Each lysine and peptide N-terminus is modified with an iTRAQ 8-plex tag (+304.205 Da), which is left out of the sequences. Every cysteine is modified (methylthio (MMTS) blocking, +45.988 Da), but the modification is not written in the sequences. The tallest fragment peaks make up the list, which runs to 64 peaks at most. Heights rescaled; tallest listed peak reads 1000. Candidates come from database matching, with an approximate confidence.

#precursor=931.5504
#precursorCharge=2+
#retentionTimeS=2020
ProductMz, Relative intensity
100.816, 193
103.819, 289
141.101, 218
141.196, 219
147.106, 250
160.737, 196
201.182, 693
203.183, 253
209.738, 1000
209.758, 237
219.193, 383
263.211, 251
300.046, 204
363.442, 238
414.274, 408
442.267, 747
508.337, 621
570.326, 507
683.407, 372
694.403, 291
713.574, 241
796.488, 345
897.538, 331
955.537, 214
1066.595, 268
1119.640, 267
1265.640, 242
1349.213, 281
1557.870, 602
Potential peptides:
1. HQLITATVADGK	0.99
Theoretical neutral mass: 1861.0883 Da | Bond coverage: 7 of 11 | Measured neutral mass: 1861.086 Da | Residues whose order the peaks leave open: A6-V8, A9-D10, G11-K12
Ions assigned:
414.274 → a1
442.267 → b1
508.337 → y2
570.326 → b2
683.407 → b3
694.403 → y4
796.488 → b4
897.538 → b5
1066.595 → y8

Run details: Derived from Triticum aestivum. The protease here was trypsin. Acquisition instrument: Q Exactive HF.